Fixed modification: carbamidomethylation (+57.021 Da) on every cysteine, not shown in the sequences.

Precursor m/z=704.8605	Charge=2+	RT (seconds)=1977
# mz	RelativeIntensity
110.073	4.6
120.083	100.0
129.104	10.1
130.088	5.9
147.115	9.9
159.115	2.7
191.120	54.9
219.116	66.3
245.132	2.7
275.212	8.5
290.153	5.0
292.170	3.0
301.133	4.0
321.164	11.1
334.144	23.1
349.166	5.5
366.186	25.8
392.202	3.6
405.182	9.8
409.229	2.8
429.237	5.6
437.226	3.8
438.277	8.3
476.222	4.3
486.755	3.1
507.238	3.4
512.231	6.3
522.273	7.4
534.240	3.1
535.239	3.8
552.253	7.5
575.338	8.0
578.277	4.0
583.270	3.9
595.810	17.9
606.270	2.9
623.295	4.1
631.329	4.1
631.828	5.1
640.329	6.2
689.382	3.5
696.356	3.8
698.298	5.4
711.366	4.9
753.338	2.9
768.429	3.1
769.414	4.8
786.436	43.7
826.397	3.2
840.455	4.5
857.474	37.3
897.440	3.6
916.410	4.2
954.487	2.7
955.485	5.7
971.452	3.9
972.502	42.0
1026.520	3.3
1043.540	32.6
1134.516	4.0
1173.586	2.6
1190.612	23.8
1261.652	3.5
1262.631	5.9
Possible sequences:
- FAFADAPNHYKK (0.99)
Formula: C67H93N17O17
Monoisotopic mass: 1407.6935 Da
Mass error: +9.2 ppm
Backbone bonds with an ion: 11 of 11
Order not fixed by the main ion series: none
Annotated peaks:
imm F: 120.083
b2: 219.116
a2: 191.120
y6: 786.436
y8: 972.502
y7: 857.474
y9: 1043.540
b3: 366.186
y10: 1190.612
int FAD: 334.144
y10²⁺: 595.810
y1-H2O: 129.104
y1: 147.115
int AFAD: 405.182
y2: 275.212
y3: 438.277
y4: 575.338
b5: 552.253
y9²⁺: 522.273
int PNHY: 512.231
int PNHYK: 640.329
y1-NH3: 130.088
y8-NH3: 955.485
y7²⁺: 429.237
int PNH: 349.166
y11²⁺ isotope: 631.828
int AFA: 290.153
y6-NH3: 769.414
imm H: 110.073
y7-NH3: 840.455
b6: 623.295
y11²⁺: 631.329
int HY: 301.133
b10: 1134.516
b9: 971.452
b4: 437.226
parent-NH3²⁺: 696.356
y5: 689.382
y11: 1261.652
y9-NH3: 1026.520
b5-H2O: 534.240
y8²⁺: 486.755
int YK: 292.170
a4: 409.229
y8-H2O: 954.487
y10-NH3: 1173.586

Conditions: Species sampled: Homo sapiens. The sample was digested using trypsin. Fragmentation | HCD.